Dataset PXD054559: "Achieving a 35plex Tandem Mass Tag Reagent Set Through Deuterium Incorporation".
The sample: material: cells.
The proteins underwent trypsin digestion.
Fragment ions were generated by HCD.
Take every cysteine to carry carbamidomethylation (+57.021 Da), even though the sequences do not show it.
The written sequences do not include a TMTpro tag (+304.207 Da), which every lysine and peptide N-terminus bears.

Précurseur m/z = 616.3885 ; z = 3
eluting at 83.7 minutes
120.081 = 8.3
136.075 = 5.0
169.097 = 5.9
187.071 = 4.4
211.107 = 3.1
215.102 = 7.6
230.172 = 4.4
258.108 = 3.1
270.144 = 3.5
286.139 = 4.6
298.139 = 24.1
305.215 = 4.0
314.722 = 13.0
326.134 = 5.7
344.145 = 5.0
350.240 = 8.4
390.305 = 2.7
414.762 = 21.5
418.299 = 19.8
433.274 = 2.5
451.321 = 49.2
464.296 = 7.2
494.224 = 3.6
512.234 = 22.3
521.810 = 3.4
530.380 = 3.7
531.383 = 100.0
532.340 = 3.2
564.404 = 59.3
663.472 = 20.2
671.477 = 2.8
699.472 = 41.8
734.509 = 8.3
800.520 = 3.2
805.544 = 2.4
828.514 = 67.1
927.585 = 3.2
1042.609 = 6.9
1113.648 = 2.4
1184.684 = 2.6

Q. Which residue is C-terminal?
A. Lysine, symbol K.

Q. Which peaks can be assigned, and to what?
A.
y(1) +K 451.321
y(2) +I 564.404
y(3) +V 663.472
y(4) +A 734.509
y(5) +A 805.544
b(1) +L 418.299
b(2) +L 531.383
b(4) +PA 699.472
b(5) +E 828.514
b(6) +V 927.585
b(7) +D 1042.609
b(8) +A 1113.648
b(9) +A 1184.684
a(1) 390.305
a(4) 671.477
a(5) 800.520
internal-PA 169.097
internal-DA 187.071
internal-VD 215.102
internal-DAA 258.108
internal-VDA 286.139
internal-PAE 298.139
internal-EVD-H2O 326.134
internal-EVD 344.145
internal-PAEVD 512.234
intact tag 305.215

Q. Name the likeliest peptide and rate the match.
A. LLPAEVDAAVIK
Estimated probability: 99%

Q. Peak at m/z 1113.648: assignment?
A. The peak at m/z 1113.648 is assigned to b(8), which represents the first 8 residues (LLPAEVDA), charge 1+.